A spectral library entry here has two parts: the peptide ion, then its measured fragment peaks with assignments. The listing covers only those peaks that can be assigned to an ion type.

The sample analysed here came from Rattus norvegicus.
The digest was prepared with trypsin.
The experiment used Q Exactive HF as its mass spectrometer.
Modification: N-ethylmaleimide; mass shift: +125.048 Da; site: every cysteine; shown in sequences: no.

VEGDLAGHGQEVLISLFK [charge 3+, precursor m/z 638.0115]
147.112	244	y1
201.123	999	a2
229.118	434	b2
286.139	115	b3
294.180	364	y2
302.098	68	int. EGD
407.265	86	y3
494.298	245	y4
607.381	118	y5
635.859	157	y11++
664.370	132	y12++
699.892	132	y13++
720.464	119	y6
842.454	260	y16++
897.972	90	y17-H2O++
906.978	174	y17++
948.577	65	y8
1093.488	68	b11
1133.652	249	y10
1327.727	84	y12
Reliability: 0.99

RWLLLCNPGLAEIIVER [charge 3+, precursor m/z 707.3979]
155.081	203	int. PG
175.119	357	y1
185.165	187	int. IV-CO
213.159	241	int. IV
268.165	125	int. PGL
304.162	94	y2
343.106	115	int. CN
403.229	223	y3
516.314	409	y4
548.820	160	y10++
569.356	315	b4
581.296	260	b9-NH3++
629.398	465	y5
654.447	99	a5
682.441	436	b5
758.440	602	y6
829.478	999	y7
910.493	260	b6
942.563	331	y8
996.545	175	a7
999.586	317	y9
1024.540	768	b7
1096.634	307	y10
1178.615	465	b9
Reliability: 0.99

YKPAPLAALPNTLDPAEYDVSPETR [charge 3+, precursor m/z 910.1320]
212.102	114	int. PN
276.166	162	y2
282.181	73	int. APL
284.123	58	int. DPA
292.165	125	b2
295.139	92	int. PNT-H2O
298.139	170	int. PAE
313.149	131	int. PNT
325.186	59	int. LPN
353.217	93	int. APLA
379.233	58	int. PAPL
413.164	56	int. DPAE
450.271	66	int. PAPLA
466.302	101	int. PLAAL
502.260	244	y4
521.307	187	int. PAPLAA
541.260	292	int. PNTLD
576.228	116	int. PAEYD
589.292	349	y5
632.294	224	y11++
688.361	359	y6
741.429	51	b7
803.386	310	y7
812.464	97	b8
925.547	430	b9
966.449	491	y8
1095.492	310	y9
1166.527	186	y10
1237.693	70	b12
1263.581	999	y11
1350.776	51	b13
1378.607	323	y12
1465.806	238	b14
1803.850	51	y16
Reliability: 0.99